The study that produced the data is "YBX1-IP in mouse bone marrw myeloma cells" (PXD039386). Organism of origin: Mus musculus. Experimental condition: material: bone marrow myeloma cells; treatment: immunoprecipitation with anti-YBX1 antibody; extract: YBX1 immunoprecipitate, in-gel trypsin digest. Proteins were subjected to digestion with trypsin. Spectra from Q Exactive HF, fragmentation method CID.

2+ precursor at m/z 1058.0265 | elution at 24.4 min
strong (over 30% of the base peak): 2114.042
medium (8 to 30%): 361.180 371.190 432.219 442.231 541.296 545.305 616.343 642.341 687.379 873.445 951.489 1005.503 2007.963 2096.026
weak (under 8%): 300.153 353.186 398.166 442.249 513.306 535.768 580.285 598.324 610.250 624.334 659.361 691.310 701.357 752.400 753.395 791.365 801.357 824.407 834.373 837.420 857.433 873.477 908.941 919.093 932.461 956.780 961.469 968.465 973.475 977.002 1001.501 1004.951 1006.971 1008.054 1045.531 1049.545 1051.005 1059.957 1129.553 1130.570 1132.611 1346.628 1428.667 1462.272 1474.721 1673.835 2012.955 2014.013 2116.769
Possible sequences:
1) (cam)-LEAAVTQSEQQGEAALADAR [75%]
Assigned peaks:
300.15	b2
353.19	b3-H2O
361.18	y3
371.19	b3
432.22	y4
442.23	b4
513.31	a5
541.30	b5
545.31	y5
598.32	y6-H2O
616.34	y6
624.33	b6-H2O
642.34	b6
687.38	y7
752.40	b7-H2O
837.42	y16 2+
857.43	b8
873.45	y9
968.47	b9-H2O
1001.50	y10
1129.55	y11
1428.67	b13
1673.84	y16